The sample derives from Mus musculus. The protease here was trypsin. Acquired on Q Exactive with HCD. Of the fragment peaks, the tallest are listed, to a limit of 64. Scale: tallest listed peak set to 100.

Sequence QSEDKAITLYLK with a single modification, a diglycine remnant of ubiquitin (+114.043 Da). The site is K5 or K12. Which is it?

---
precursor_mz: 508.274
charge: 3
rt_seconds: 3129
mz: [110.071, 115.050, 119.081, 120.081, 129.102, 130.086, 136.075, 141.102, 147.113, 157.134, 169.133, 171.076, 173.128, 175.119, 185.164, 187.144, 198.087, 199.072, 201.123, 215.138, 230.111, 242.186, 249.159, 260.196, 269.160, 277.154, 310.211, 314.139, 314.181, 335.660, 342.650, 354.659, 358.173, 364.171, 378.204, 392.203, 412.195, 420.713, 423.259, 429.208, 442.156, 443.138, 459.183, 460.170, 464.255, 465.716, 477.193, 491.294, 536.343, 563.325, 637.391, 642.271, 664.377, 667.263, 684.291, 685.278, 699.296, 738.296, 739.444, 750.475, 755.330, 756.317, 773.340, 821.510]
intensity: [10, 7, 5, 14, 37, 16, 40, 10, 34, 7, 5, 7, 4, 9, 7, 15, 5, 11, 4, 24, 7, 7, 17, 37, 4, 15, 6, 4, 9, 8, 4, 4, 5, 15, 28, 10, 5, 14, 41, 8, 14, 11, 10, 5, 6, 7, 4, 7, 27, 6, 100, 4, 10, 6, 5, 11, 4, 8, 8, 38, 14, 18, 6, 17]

Looking at y(3) at 423.259, y(5) at 637.391 and y(6) at 750.475, the match is with K5, not with K12. The modification resides on K5; written in full, QSEDK[GG]AITLYLK.

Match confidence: almost certain
Interpreted peaks:
ion	m/z
y(1)-H2O	129.102
y(1)-NH3	130.086
imm Y	136.075
y(1)	147.113
internal IT-CO	187.144
b(2)-H2O	198.087
b(2)-NH3	199.072
internal IT	215.138
y(2)-H2O	242.186
internal LY-CO	249.159
y(2)	260.196
internal LY	277.154
internal K[GG]A	314.181
b(5)-H2O++	342.650
internal DK[GG]	358.173
internal TLY	378.204
y(3)	423.259
internal DK[GG]A	429.208
b(4)-H2O	442.156
b(4)-NH3	443.138
b(4)	460.170
y(4)	536.343
y(5)	637.391
b(5)-H2O	684.291
b(5)-NH3	685.278
y(6)	750.475
b(6)-H2O	755.330
b(6)-NH3	756.317
b(6)	773.340
y(7)	821.510